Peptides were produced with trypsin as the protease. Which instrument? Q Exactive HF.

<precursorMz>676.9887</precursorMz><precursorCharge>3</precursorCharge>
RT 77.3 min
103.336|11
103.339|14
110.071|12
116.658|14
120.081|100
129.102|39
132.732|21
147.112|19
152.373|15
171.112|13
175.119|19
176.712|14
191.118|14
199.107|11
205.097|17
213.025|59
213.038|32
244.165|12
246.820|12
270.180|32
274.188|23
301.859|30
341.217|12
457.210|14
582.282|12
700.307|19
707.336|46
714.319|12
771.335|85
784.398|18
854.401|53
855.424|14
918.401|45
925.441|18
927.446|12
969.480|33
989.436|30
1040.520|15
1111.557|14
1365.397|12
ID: IGVAGPMTGANAAFGEQYM[Oxidation]K
Probability: 0.99
PTMs: oxidation on M19
Formula: C88H137N23O28S2
Precursor mass error: -0.1 ppm
Measured neutral mass: 2027.944 Da
Order not shown by the fragments: I1-G2, G5-G9, A10-N11, E16-Q17, Y18-M19
Fragment ions: [(120.08, "F immonium"), (771.34, "y(6)"), (854.40, "y(7)-CH4SO"), (707.34, "y(6)-CH4SO"), (918.40, "y(7)"), (129.10, "y(1)-H2O"), (969.48, "b(11)"), (270.18, "b(3)"), (989.44, "y(8)"), (147.11, "y(1)"), (925.44, "y(8)-CH4SO"), (784.40, "b(9)"), (205.10, "int FG"), (1040.52, "b(12)"), (457.21, "y(3)"), (1111.56, "b(13)"), (171.11, "b(2)"), (341.22, "b(4)"), (714.32, "y(5)")]